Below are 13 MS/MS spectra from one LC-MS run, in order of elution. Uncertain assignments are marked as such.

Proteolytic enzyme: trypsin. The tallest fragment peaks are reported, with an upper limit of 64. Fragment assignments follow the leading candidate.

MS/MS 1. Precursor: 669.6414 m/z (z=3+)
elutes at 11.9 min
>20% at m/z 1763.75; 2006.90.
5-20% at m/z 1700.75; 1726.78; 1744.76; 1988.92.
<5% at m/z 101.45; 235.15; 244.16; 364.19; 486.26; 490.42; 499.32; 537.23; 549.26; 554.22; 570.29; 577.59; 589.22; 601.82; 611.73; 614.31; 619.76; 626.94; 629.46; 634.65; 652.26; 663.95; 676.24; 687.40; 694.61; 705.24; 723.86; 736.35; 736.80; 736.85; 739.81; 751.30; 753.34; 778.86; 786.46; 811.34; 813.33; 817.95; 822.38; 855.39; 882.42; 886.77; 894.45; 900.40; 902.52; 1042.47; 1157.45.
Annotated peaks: b3 at 364.19 | b12-NH3++ at 652.26 | y6 at 687.40 | b6 at 705.24 | y14++ at 778.86 | y7 at 786.46 | y15++ at 822.38 | y16-H2O at 1726.78 | y16 at 1744.76 | b16 at 1763.75 | precursor at 2006.90
Sequences that fit:
#1 YVTSSESDAKDVVTKDPK, carrying a calcium ion in place of two protons (+37.947 Da) at an undetermined site: 40%

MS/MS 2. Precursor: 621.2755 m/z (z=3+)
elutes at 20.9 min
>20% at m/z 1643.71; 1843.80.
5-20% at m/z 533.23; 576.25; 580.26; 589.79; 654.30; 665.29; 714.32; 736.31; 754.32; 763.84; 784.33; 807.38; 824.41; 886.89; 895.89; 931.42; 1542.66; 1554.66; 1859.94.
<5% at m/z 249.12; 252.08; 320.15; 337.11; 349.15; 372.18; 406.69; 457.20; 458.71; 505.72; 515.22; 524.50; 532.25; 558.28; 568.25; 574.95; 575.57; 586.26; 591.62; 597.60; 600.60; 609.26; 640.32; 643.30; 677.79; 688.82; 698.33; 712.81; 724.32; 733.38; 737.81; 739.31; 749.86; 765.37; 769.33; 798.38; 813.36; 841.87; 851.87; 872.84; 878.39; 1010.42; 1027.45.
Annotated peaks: internal FT at 249.12 | y3 at 337.11 | b9-H2O++ at 406.69 | b10-H2O++ at 457.20 | y5-H2O at 515.22 | y5 at 533.23 | y18+++ at 597.60 | y15++ at 736.31 | y8 at 784.33 | y17-H2O++ at 813.36 | b18++ at 886.89 | y18++ at 895.89 | b10 at 931.42 | y16 at 1542.66 | y17 at 1643.71
Sequences that fit:
#1 AFTAGSHGTTFGGHPVSC[Carbamidomethyl]A: 90%
Intensity explained: 43%
Backbone bonds with an ion: 9 of 18
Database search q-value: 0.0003
Stretches of unproven order: G5-T10, G12-H14, P15-V16, S17-C18

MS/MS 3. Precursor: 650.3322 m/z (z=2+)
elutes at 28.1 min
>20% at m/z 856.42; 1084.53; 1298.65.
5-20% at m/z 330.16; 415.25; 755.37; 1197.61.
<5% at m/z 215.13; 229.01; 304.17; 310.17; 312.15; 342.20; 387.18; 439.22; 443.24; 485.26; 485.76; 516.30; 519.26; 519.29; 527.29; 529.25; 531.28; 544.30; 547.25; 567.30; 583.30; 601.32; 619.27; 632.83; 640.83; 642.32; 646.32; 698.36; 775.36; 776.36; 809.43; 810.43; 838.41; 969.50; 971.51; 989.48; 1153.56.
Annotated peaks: b3-H2O at 312.15 | internal LDL at 342.20 | y3 at 439.22 | b4 at 443.24 | y8++ at 485.26 | y8++ isotope at 485.76 | a5 at 516.30 | b5 at 544.30 | y4 at 567.30 | b6-H2O at 583.30 | b6 at 601.32 | precursor-H2O++ at 640.83 | y5 at 698.36 | y6 at 755.37 | y7-H2O at 838.41 | y7 at 856.42 | y8 at 969.50 | b9 at 989.48 | y9 at 1084.53 | y10 at 1197.61 | precursor at 1298.65
Sequences that fit:
#1 TLDLTGMKEYK selected as M+1: 99%
Intensity explained: 79%
Backbone bonds with an ion: 9 of 10
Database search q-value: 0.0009
Stretches of unproven order: Y10-K11

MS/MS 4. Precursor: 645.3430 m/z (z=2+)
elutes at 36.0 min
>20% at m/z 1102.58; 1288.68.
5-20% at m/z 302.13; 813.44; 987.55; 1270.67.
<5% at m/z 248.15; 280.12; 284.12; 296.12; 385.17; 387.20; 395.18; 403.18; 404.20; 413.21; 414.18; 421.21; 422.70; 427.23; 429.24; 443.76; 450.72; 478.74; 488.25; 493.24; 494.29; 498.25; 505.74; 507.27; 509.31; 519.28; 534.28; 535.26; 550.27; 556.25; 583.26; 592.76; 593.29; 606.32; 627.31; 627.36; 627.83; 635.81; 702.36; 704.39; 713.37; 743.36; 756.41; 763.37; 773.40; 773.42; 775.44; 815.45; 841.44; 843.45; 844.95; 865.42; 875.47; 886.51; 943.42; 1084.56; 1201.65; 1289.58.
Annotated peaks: y2 at 248.15 | b3-H2O at 284.12 | b3 at 302.13 | b4-H2O at 385.17 | b4 at 403.18 | y7++ at 443.76 | y8++ at 494.29 | b5-H2O at 498.25 | y5-H2O at 627.36 | y6-NH3 at 756.41 | b7-H2O at 763.37 | y6 at 773.42 | y7 at 886.51 | y8 at 987.55 | y9-H2O at 1084.56 | y9 at 1102.58 | y10 at 1201.65 | precursor at 1288.68
Sequences that fit:
#1 SVDTIQHFLTK selected as M+1: 99%
Intensity explained: 68%
Backbone bonds with an ion: 6 of 10
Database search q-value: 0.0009
Stretches of unproven order: Q6-L9, T10-K11

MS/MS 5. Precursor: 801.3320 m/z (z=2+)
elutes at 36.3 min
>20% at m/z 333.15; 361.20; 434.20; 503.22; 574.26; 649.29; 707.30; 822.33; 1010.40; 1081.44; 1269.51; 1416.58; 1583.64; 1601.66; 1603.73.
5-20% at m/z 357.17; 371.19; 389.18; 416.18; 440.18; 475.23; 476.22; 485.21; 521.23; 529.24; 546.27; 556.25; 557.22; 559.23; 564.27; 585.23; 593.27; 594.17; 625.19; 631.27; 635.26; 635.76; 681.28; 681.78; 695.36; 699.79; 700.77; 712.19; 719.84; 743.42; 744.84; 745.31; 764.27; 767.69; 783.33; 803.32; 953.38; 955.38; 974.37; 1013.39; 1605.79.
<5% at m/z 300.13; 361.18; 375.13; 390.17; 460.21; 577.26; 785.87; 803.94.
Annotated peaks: b3 at 333.15 | y2 at 361.20 | b4-H2O at 416.18 | b4 at 434.20 | y3 at 476.22 | b5-H2O at 503.22 | b5 at 521.23 | b6-H2O at 574.26 | b7-H2O at 631.27 | y12++ at 635.26 | b7 at 649.29 | y13-H2O++ at 699.79 | y6 at 707.30 | y7 at 822.33 | y8 at 953.38 | y9 at 1010.40 | y10 at 1081.44 | y12 at 1269.51 | y13 at 1416.58 | precursor at 1601.66
Sequences that fit:
#1 [Carbamidomethyl]-GAFTSAGMDGSSDWR: 75%

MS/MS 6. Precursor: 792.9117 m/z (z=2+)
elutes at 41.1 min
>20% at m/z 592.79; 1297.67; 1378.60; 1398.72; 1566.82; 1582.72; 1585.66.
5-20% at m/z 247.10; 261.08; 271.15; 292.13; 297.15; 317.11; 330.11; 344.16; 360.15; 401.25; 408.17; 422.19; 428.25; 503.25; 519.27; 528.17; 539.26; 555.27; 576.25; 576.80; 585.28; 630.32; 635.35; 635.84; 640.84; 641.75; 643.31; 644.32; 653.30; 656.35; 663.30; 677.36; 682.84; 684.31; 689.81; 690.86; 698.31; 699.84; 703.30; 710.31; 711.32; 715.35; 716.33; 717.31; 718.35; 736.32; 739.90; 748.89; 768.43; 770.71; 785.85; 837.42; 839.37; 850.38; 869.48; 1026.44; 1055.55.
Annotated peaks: b3 at 271.15 | b11-H2O++ at 519.27 | b12++ at 592.79 | b13-NH3++ at 640.84 | b14-H2O++ at 690.86 | y7 at 716.33 | b8 at 768.43 | b9 at 869.48 | b11 at 1055.55 | b13 at 1297.67 | b14 at 1398.72
Sequences that fit:
#1 GGRPSSIITGEELTPA: 85%
Intensity explained: 31%
Backbone bonds with an ion: 7 of 15
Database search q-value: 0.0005
Stretches of unproven order: G1-R3, P4-I8, G10-E11, P15-A16

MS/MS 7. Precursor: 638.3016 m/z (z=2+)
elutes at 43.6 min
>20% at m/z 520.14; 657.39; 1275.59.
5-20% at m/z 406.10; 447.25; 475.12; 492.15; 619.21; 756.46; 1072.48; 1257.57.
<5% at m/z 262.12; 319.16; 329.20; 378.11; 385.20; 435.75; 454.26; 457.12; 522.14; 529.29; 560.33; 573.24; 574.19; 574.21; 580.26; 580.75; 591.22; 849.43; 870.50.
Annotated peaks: y3 at 319.16 | y6++ at 329.20 | a3 at 378.11 | b3 at 406.10 | y8++ at 435.75 | y4 at 447.25 | internal PLKD at 454.26 | a4 at 492.15 | b4 at 520.14 | y5 at 560.33 | a5 at 591.22 | b5 at 619.21 | y6 at 657.39 | y7 at 756.46 | y8 at 870.50 | b9 at 1072.48 | precursor at 1275.59
Sequences that fit:
#1 C[Pyro-carbamidomethyl]DFNVPLKDGK: 60%

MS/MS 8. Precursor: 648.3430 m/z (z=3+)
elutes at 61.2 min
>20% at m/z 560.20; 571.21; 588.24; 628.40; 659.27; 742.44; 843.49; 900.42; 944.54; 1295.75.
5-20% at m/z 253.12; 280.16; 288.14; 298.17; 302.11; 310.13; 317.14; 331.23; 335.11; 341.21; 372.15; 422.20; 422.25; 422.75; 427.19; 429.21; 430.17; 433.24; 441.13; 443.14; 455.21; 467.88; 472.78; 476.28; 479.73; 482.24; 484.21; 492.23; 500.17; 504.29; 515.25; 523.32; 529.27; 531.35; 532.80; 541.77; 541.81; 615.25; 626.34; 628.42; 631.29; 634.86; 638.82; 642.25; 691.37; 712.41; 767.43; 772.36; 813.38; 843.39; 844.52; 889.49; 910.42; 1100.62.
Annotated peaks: internal PSL-H2O at 280.16 | internal PSL at 298.17 | y3 at 331.23 | y8++ at 422.25 | y8++ isotope at 422.75 | y9++ at 472.78 | y5 at 531.35 | y11-H2O++ at 541.81 | y6 at 628.40 | y7 at 742.44 | b8 at 843.39 | y8 at 843.49 | b9 at 900.42 | y9 at 944.54 | y11 at 1100.62
Sequences that fit:
#1 ANDLGVIC[Carbamidomethyl]GVTTNPSLIAK: 90%
Intensity explained: 42%
Backbone bonds with an ion: 8 of 18
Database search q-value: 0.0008
Stretches of unproven order: A1-C8, S15-L16, I17-K19

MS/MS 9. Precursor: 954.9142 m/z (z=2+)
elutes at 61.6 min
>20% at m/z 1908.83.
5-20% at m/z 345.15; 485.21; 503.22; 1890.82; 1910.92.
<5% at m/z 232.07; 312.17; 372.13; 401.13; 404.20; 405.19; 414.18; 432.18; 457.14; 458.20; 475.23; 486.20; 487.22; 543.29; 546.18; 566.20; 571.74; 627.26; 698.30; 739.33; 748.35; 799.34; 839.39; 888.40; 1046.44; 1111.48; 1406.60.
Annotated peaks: b2 at 232.07 | b3 at 345.15 | a4 at 404.20 | b4-H2O at 414.18 | b4 at 432.18 | a5 at 475.23 | b5-H2O at 485.21 | b5 at 503.22 | y6 at 698.30 | y13++ at 739.33 | y7 at 799.34 | y15++ at 839.39 | y12 at 1406.60 | precursor at 1908.83
Sequences that fit:
#1 [Carbamyl]-MGLSAPFDTFTGDYESK: 40%

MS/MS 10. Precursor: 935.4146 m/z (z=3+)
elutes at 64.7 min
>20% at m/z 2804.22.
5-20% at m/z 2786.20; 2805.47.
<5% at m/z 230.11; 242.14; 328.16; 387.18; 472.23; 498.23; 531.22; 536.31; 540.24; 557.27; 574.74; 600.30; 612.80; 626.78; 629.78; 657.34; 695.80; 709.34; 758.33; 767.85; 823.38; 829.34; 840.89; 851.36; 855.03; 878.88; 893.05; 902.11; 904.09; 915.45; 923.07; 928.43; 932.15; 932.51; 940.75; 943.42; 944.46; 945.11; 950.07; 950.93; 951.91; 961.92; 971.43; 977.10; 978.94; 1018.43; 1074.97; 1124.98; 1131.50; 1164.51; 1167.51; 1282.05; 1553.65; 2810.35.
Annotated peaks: b4-NH3 at 540.24 | b4 at 557.27 | y23+++ at 855.03 | y18-H2O++ at 951.91 | y20++ at 1074.97 | y23++ at 1282.05 | y15 at 1553.65 | precursor at 2804.22
Sequences that fit:
#1 IQEWVNNGYFPDGVNSLSEDDGQAK + a sodium ion in place of a proton (+21.982 Da) (site open): 40%

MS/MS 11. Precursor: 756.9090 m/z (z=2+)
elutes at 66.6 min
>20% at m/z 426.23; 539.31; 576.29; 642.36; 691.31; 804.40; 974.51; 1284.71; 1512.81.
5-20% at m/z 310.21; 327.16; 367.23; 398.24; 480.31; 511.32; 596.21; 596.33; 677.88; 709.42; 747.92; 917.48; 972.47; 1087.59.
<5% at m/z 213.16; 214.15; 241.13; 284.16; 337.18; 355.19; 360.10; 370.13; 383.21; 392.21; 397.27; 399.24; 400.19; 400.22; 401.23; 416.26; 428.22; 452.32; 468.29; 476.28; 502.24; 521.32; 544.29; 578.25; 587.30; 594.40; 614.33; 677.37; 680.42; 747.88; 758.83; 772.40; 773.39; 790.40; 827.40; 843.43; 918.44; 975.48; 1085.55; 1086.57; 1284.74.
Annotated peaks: -
Sequences that fit: no reliable match

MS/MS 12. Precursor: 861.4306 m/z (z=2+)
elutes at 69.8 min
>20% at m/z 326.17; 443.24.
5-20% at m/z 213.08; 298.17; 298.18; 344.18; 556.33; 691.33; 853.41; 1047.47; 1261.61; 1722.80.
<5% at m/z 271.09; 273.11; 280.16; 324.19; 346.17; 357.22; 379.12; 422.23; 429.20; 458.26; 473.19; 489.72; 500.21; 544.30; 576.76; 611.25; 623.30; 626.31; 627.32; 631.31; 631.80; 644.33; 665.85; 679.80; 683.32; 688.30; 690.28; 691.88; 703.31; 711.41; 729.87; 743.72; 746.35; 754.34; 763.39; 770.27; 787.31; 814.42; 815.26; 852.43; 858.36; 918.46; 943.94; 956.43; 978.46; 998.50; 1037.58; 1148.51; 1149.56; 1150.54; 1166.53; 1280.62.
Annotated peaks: b3-H2O at 298.18 | y4 at 443.24 | b5 at 458.26 | y5 at 556.33 | b7-NH3 at 626.31 | precursor-H2O++ at 852.43 | b10 at 978.46 | b11-H2O at 1047.47 | b12-H2O at 1148.51 | y11 at 1150.54 | b12 at 1166.53 | b13-H2O at 1261.61
Sequences that fit:
#1 LTTAANAGDYSTLPDIV: 90%
Intensity explained: 41%
Backbone bonds with an ion: 5 of 16
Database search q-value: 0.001
Stretches of unproven order: L1-A5, A7-Y10, S11-T12, P14-V17

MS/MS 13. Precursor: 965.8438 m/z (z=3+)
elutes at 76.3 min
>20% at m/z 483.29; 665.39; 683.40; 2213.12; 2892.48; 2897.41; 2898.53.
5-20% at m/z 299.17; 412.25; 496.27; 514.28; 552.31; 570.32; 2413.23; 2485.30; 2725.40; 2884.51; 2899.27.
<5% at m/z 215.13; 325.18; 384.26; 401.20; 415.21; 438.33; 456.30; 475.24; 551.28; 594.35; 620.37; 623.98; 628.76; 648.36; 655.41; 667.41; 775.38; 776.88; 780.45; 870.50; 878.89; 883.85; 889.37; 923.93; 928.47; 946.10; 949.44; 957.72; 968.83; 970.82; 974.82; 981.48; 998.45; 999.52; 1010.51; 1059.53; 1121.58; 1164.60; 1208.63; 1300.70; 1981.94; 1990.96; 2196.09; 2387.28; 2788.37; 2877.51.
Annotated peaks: b3 at 299.17 | internal LPN at 325.18 | y3-NH3 at 401.20 | b4 at 412.25 | y4 at 475.24 | b5 at 483.29 | internal PPAGDI at 551.28 | b6-H2O at 552.31 | b6 at 570.32 | a7 at 655.41 | b7-H2O at 665.39 | b7 at 683.40 | y13++ at 775.38 | b8 at 780.45 | y20-NH3 at 2196.09 | y20 at 2213.12 | y22 at 2413.23 | y25 at 2725.40
Sequences that fit:
#1 AVQLASLPPAGDILPNKTPC[Carbamidomethyl]YITGWGR: 90%
Intensity explained: 58%
Backbone bonds with an ion: 9 of 26
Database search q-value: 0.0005
Organism: Homo sapiens
Stretches of unproven order: A1-V2, P9-L14, P15-T23, G24-R27